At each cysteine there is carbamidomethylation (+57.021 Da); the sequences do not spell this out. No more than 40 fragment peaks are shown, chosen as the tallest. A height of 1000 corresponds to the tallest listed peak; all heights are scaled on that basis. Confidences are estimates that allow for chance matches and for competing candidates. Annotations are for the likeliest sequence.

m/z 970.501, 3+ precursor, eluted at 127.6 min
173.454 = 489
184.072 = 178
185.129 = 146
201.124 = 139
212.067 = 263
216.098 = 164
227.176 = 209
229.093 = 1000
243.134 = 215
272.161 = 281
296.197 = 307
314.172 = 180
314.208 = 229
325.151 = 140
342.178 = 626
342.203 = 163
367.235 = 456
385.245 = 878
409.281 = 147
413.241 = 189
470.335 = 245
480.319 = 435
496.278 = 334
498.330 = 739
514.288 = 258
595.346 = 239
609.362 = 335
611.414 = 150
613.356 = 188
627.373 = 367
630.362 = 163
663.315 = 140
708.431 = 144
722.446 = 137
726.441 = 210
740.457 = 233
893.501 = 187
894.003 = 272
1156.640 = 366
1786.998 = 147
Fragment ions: b2-17 at 212.067 | b2 at 229.093 | b3-17 at 325.151 | b3 at 342.178 | internal PGSIFK at 630.362 | y6 at 663.315 | y17^2+ at 893.501 | y17^2+ iso1 at 894.003 | y11 at 1156.640
Candidate: NNIFQSQYEPGSIFKPLIVAAAMNEK 60%

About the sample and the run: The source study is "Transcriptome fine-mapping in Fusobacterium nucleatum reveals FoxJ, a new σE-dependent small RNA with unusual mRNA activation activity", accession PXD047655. organism=Fusobacterium nucleatum subsp. nucleatum ATCC 23726. Sample conditions: strain: ATCC 23726; material: cells; genome: NZ_CP028109.1. Protease: trypsin. Fragmentation was carried out by HCD, with Orbitrap Fusion as the instrument.